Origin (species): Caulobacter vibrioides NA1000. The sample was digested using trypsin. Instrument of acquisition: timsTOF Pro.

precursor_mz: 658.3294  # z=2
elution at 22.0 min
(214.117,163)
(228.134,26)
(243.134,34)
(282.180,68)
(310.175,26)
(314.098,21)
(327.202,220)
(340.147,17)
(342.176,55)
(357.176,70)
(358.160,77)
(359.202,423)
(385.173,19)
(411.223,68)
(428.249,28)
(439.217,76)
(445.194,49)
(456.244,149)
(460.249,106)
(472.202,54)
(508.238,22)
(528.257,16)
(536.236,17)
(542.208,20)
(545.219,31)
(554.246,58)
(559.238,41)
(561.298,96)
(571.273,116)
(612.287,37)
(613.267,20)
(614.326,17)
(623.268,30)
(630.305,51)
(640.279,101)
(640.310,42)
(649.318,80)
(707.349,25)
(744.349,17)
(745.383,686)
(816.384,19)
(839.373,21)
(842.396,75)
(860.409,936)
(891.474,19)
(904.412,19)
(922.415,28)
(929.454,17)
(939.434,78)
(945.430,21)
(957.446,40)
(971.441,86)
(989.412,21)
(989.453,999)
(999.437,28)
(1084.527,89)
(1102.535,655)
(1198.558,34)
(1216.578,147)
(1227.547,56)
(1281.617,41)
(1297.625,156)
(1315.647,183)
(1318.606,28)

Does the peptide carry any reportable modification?
No, none to report.

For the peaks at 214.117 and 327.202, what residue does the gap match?
The observed gap, 113.085, agrees with the residue mass of leucine or isoleucine (L/I), 113.084.

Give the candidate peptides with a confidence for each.
VNIEDSPTTPSR
Conf.: secure

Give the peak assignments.
214.12 b2 | 228.13 internal NI | 243.13 internal IE | 310.18 b3-NH3 | 327.20 b3 | 340.15 internal IED-H2O | 342.18 y3-NH3 | 357.18 internal NIE | 358.16 internal IED | 359.20 y3 | 428.25 a4 | 439.22 b4-NH3 | 445.19 internal IEDS | 456.24 b4 | 460.25 y4 | 472.20 internal NIED | 554.25 b5-NH3 | 561.30 y5 | 571.27 b5 | 649.32 prec-H2O++ | 745.38 y7 | 839.37 b8-NH3 | 842.40 y8-H2O | 860.41 y8 | 929.45 a9 | 939.43 b9-H2O | 957.45 b9 | 971.44 y9-H2O | 989.45 y9 | 1084.53 y10-H2O | 1102.54 y10 | 1198.56 y11-H2O | 1216.58 y11 | 1315.65 prec

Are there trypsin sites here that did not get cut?
No, none.

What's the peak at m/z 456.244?
Peak at m/z 456.244, assigned b4: the first 4 residues (VNIE), charge 1+.

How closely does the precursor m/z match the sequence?
Using the theoretical m/z of 658.3281, one obtains an error of +2.0 ppm.

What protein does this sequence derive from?
Thioredoxin (CCNA_03653, A0A0H3CDN9), residues 57 to 68.